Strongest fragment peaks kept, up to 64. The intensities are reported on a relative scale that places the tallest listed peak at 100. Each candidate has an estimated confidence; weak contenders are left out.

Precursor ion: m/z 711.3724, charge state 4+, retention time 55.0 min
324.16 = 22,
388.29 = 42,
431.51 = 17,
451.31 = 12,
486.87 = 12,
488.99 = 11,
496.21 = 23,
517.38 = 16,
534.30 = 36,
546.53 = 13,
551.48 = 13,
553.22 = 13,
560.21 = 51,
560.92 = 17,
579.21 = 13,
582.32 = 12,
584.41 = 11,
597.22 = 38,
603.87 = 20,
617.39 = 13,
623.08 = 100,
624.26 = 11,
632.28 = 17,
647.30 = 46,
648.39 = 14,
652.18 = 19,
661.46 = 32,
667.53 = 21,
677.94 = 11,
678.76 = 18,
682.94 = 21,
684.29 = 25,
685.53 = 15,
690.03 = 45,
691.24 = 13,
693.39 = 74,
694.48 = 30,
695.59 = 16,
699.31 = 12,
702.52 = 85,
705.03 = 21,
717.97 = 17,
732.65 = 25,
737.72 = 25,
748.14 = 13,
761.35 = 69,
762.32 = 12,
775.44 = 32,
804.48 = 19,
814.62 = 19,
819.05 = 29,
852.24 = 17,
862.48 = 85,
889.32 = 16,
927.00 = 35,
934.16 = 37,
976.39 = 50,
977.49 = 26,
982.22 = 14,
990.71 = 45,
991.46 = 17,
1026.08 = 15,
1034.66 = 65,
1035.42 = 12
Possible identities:
  [TMTpro]-TQIQSQESDLK[TMTpro]SQEDDLNR | 99%
PTMs: a TMTpro tag on the N-terminus and a TMTpro tag on K11; Chemical formula: C105[13C]14H198N30[15N]4O45; Calculated mass: 2841.4601 Da; Precursor error: +0.1 ppm; Backbone bonds with an ion: 12 of 18; Taxon: Homo sapiens
Peak identities: 632.28: y5, 761.35: y6, 889.32: y7, 976.39: y8, 705.03: y9^2, 819.05: y11^2, 927.00: y13^2, 991.46: y14^2, 1034.66: y15^2, 690.03: y15^3, 534.30: b2, 647.30: b3, 775.44: b4, 661.46: b9^2, 717.97: b10^2, 934.16: b11^2, 862.48: b5 or y12^2, 648.39: b3 M+1, 762.32: y6 M+1

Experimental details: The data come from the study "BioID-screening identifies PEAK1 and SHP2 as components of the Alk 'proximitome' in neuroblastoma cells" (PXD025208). Organism(s): Homo sapiens. Recorded for this sample: strain: neuroblastoma cell line expressing inducible ALK-BirA*; material: cells; extract: streptavidin pull-down of biotinylated proteins. The protein sample was treated with trypsin for digestion. The fragmentation method was CID, and the measurements were made on Orbitrap Fusion Lumos. MS2 resolution: low (0.5 m/z tolerance).